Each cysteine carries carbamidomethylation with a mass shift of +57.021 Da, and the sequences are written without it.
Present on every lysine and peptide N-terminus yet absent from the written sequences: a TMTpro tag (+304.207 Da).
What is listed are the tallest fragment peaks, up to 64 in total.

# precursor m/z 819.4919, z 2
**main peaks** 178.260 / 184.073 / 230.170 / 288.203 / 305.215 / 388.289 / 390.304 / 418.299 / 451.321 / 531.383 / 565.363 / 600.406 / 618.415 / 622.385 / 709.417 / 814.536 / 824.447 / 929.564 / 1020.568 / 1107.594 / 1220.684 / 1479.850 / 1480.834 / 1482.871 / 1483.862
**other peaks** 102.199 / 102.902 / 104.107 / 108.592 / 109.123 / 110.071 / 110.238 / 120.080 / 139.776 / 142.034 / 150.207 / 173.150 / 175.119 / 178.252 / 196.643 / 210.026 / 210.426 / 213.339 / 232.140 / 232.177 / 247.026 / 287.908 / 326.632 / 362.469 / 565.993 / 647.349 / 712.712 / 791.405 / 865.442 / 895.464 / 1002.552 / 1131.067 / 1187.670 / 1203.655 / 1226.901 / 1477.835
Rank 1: ILSPVDSGNK (very high)
Elemental formula: C60[13C]14H126N14[15N]4O22
Monoisotopic mass: 1636.9645 Da
Mass error: +2.9 ppm
Intensity explained: 61%
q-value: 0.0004
Protein: Spectrin beta chain, erythrocytic (Sptb, P15508)
Location: 1216-1225
Species: Mus musculus
Observed mass: 1636.969 Da
Stretches of unproven order: P4-V5
Assignments: 418.299 = b1; 1020.568 = y7; 618.415 = b3; 531.383 = b2; 709.417 = y4; 305.215 = whole tag; 390.304 = a1; 1107.594 = y8; 451.321 = y1; 824.447 = y5; 929.564 = b6; 1220.684 = y9; 622.385 = y3; 814.536 = b5; 600.406 = b3-H2O; 565.363 = y2; 1187.670 = b9; 1002.552 = y7-H2O; 1203.655 = y9-NH3

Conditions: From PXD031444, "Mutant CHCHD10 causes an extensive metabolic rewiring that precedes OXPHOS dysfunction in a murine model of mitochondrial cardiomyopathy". Organism of origin: Mus musculus. Sample conditions: material: heart. Digested with trypsin. Recorded with HCD fragmentation (instrument: Orbitrap Fusion Lumos).